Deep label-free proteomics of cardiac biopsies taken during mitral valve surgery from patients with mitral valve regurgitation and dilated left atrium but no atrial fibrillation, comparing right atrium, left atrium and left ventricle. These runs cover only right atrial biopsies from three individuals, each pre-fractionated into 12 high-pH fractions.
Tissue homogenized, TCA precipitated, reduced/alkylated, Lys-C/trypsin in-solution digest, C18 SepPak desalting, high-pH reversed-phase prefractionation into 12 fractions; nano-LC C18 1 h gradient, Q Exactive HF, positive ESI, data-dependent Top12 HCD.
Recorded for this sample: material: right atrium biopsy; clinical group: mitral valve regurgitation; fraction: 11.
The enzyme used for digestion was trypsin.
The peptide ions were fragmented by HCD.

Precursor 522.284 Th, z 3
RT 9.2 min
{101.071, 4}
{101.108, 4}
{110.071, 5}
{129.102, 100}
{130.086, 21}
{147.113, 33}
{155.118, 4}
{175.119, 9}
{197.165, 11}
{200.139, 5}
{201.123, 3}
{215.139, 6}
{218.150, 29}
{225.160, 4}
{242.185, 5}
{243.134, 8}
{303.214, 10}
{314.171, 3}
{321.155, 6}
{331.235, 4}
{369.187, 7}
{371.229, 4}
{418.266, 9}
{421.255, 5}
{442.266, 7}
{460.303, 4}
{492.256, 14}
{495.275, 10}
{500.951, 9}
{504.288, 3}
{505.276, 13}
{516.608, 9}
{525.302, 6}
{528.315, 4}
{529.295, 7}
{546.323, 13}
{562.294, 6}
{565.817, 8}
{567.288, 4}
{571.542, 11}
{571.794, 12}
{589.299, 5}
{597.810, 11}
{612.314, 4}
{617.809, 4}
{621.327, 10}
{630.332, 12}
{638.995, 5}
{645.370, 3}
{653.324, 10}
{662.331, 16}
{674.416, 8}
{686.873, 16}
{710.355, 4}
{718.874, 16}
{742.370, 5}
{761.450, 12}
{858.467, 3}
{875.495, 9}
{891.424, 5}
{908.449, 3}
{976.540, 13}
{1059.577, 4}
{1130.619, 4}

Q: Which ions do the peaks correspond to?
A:
y1 147.113
y2 218.150
y3 331.235
y4 418.266
y5 546.323
y6 674.416
y7 761.450
y8 875.495
y9 976.540
y10²⁺ 562.294
y11²⁺ 597.810
y12²⁺ 662.331
y13²⁺ 718.874
b2 242.185
b3 371.229
b4 442.266
b5 589.299
b8 891.424
b11²⁺ 617.809
y1-H2O 129.102
y1-NH3 130.086
y2-H2O 200.139
y2-NH3 201.123
y5-H2O 528.315
y5-NH3 529.295
y8-NH3 858.467
y10-CH4SO 1059.577
y11-CH4SO 1130.619
y12-CH4SO²⁺ 630.332
y12-H2O²⁺ 653.324
y13-CH4SO²⁺ 686.873
y13-NH3²⁺ 710.355
b2-NH3 225.160
b5-CH4SO 525.302
a1 101.108
prec-CH4SO³⁺ 500.951
prec-NH3³⁺ 516.608
internal LE-CO 215.139
internal LE 243.134
internal LEA 314.171
imm. Q 101.071

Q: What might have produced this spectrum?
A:
* KLEAM(+15.99)TNSKQSIAK 0.99

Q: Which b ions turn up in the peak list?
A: b2, b3, b4, b5, b8 and b11.

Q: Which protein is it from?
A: Vinculin (VCL, P18206), residues 373 to 386.

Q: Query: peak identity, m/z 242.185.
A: What appears at m/z 242.185 is b2, namely the first 2 residues (KL), charge 1+.

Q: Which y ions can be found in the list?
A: y1, y2, y3, y4, y5, y6, y7, y8, y9, y10, y11, y12 and y13.